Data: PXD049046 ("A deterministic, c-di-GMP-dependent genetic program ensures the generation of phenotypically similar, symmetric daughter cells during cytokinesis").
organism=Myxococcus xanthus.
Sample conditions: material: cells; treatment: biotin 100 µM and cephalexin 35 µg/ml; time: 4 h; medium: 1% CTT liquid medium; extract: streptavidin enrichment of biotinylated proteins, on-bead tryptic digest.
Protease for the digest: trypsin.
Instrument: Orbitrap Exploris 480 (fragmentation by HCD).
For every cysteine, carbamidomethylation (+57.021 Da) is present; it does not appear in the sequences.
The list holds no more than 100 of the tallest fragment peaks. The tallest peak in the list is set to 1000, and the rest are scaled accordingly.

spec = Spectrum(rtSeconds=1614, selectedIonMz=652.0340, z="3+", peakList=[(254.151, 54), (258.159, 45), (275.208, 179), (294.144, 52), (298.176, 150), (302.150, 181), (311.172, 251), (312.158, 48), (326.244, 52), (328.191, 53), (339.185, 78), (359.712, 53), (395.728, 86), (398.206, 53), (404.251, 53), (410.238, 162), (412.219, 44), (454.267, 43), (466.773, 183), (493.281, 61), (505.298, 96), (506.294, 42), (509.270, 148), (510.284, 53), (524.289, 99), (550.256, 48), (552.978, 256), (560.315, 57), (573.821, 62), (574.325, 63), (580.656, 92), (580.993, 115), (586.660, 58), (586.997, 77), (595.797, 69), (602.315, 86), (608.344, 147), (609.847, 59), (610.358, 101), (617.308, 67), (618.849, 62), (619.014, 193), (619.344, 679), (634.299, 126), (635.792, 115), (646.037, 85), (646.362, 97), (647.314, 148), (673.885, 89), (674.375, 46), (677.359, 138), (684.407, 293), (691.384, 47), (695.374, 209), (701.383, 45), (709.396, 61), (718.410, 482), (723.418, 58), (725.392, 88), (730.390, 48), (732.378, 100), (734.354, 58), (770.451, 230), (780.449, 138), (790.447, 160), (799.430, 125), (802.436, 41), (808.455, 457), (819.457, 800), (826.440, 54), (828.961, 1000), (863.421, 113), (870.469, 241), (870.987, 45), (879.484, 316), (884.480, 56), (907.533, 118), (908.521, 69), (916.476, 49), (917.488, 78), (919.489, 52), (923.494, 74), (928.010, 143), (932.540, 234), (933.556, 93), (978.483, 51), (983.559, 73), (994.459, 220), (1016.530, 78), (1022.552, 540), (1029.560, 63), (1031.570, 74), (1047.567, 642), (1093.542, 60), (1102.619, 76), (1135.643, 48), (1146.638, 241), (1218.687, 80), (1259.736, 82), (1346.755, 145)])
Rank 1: VPTPNVSLVDLTVNTEKK (very high, 99%)
Mods: none | Calculated mass: 1953.0783 Da | Intensity explained: 71% | Precursor neutral mass: 1953.080 Da | Order taken from the database: none
Peak labels: y2 = 275.21; b3 = 298.18; int. PNV = 311.17; y6++ = 359.71; int. PNVS = 398.21; y3 = 404.25; y7++ = 410.24; int. TPNV = 412.22; y8++ = 466.77; y4 = 505.30; b5 = 509.27; y9++ = 524.29; y15+++ = 552.98; y10++ = 573.82; y10++ isotope = 574.33; y16+++ = 586.66; y16+++ isotope = 587.00; y5-NH3 = 602.32; b6 = 608.34; int. PNVSLV = 610.36; y17+++ = 619.01; y5 = 619.34; prec-H2O+++ = 646.04; prec-NH3+++ = 646.36; y12++ = 673.89; b7-H2O = 677.36; b7 = 695.37; y6-NH3 = 701.38; y6 = 718.41; y13++ = 723.42; y14++ = 780.45; b8-H2O = 790.45; y7-NH3 = 802.44; b8 = 808.46; y7 = 819.46; y15++ = 828.96; y16-H2O++ = 870.47; y16-NH3++ = 870.99; y16++ = 879.48; b9 = 907.53; y17-NH3++ = 919.49; y17++ = 928.01; y8 = 932.54; b10 = 1022.55; y9-H2O = 1029.56; y9 = 1047.57; b11 = 1135.64; y10 = 1146.64; b12-H2O = 1218.69; y11 = 1259.74; y12 = 1346.76